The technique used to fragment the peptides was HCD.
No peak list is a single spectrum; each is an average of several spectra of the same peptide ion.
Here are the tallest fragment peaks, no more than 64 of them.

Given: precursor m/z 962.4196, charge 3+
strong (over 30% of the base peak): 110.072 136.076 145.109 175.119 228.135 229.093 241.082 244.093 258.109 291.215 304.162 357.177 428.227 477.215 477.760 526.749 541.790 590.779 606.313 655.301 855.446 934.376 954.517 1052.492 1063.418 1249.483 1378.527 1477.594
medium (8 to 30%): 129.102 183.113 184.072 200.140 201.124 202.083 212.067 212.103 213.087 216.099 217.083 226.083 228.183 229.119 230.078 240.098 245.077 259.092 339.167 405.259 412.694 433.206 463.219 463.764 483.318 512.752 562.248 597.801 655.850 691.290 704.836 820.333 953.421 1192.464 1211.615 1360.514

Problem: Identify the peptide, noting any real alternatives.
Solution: [iTRAQ4plex]-RIS[Phospho]ENEVQEVVEGEENEEEEER
Confidence: secure, 99%

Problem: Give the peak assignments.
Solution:
m/z 145.109: cleaved tag
m/z 175.119: y1
m/z 200.140: internal VQ-CO
m/z 201.124: internal EV-CO
m/z 216.099: internal EN-CO
m/z 226.083: internal EN-H2O
m/z 228.135: internal VQ
m/z 229.119: internal EV
m/z 240.098: internal QE-H2O
m/z 241.082: internal EE-H2O
m/z 244.093: internal EN
m/z 258.109: internal QE
m/z 259.092: internal EE
m/z 304.162: y2
m/z 339.167: internal EVQ-H2O
m/z 357.177: internal EVQ
m/z 412.694: b5++
m/z 428.227: b6-H3PO4++
m/z 433.206: y3
m/z 477.215: b6++
m/z 477.760: b7-H3PO4++
m/z 483.318: b3-H3PO4
m/z 526.749: b7++
m/z 541.790: b8-H3PO4++
m/z 562.248: y4
m/z 590.779: b8++
m/z 606.313: b9-H3PO4++
m/z 655.301: b9++
m/z 655.850: b10-H3PO4++
m/z 691.290: y5
m/z 704.836: b10++
m/z 820.333: y6
m/z 855.446: b6-H3PO4
m/z 934.376: y7
m/z 953.421: b6
m/z 954.517: b7-H3PO4
m/z 1052.492: b7
m/z 1063.418: y8
m/z 1192.464: y9
m/z 1211.615: b9-H3PO4
m/z 1249.483: y10
m/z 1360.514: y11-H2O
m/z 1378.527: y11
m/z 1477.594: y12